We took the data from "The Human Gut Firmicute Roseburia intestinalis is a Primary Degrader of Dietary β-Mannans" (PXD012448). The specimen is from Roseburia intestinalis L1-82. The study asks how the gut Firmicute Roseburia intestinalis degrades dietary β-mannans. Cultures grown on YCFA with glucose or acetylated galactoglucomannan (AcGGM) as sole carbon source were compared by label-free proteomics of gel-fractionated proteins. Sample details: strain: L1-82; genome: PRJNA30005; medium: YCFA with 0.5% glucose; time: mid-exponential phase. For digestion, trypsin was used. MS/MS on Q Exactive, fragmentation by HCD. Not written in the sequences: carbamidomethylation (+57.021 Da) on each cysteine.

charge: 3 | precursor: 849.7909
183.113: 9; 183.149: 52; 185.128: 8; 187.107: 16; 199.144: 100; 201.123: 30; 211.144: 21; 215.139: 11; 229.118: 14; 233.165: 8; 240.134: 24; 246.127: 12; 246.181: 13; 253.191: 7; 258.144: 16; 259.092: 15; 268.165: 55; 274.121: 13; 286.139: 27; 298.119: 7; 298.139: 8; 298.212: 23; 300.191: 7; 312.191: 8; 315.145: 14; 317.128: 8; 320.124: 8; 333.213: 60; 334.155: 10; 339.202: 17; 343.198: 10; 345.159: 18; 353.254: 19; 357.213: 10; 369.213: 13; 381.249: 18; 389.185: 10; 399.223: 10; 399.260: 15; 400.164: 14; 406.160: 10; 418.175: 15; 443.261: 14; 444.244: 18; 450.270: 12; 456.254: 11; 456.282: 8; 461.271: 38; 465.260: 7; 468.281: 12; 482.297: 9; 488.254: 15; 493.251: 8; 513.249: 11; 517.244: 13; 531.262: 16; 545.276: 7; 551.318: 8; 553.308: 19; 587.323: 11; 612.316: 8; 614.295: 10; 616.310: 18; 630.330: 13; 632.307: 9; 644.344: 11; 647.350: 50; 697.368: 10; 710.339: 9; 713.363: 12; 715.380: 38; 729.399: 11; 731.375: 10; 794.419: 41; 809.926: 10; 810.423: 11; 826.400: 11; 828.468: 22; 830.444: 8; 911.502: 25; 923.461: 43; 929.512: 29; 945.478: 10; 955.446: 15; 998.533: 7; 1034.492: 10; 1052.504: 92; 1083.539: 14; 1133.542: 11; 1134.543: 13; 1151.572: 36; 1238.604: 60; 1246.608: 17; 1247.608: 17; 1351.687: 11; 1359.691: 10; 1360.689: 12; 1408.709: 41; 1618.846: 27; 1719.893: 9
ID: VVVTGMGAITPIGLSVEEFWQSVK (prob. 99%)
Modifications: none
Elemental formula: C117H187N27O34S
Precursor error: +2.1 ppm
Cleavages seen: 20 of 23
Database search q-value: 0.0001
Protein: 3-oxoacyl-[acyl-carrier-protein] synthase 2 (fabF, A0AAQ2Z629)
Protein's organism: Roseburia intestinalis
Stretches of unproven order: P11-I12, V23-K24
Fragment matches:
- 246.181: y2
- 333.213: y3
- 461.271: y4
- 647.350: y5
- 794.419: y6
- 923.461: y7
- 1052.504: y8
- 1151.572: y9
- 1238.604: y10
- 1351.687: y11
- 1408.709: y12
- 1618.846: y14
- 809.926: y14^2+
- 1719.893: y15
- 199.144: b2
- 298.212: b3
- 399.260: b4
- 456.282: b5
- 587.323: b6
- 644.344: b7
- 715.380: b8
- 828.468: b9
- 929.512: b10
- 443.261: y4-H2O
- 444.244: y4-NH3
- 630.330: y5-NH3
- 1034.492: y8-H2O
- 1134.543: y9-NH3
- 381.249: b4-H2O
- 697.368: b8-H2O
- 911.502: b10-H2O
- 183.113: int(VT-H2O)
- 183.149: int(PI-CO)
- 185.128: int(AI)
- 187.107: int(SV)
- 201.123: int(VT)
- 211.144: int(PI)
- 215.139: int(IT)
- 229.118: int(VE)
- 240.134: int(VTG-H2O)
- 258.144: int(VTG)
- 259.092: int(EE)
- 268.165: int(PIG)
- 300.191: int(VVT)
- 312.191: int(ITP)
- 315.145: int(WQ)
- 317.128: int(GMGA)
- 334.155: int(FW)
- 343.198: int(GAIT)
- 357.213: int(VVTG)
- 369.213: int(TPIG)
- 389.185: int(VTGM)
- 406.160: int(EEF)
- 468.281: int(PIGLS)
- 810.423: y14^2+ isotope
Likely also present: LGANHPM(ox)GPLELGDFIGLDICLAIMDVLYKETGDSKYR (5+, m/z 848.43): b5 493.251, y4 553.308, y7 826.400, y8 955.446, y9 1083.539, b11 1133.542, y10 1246.608, y11 1359.691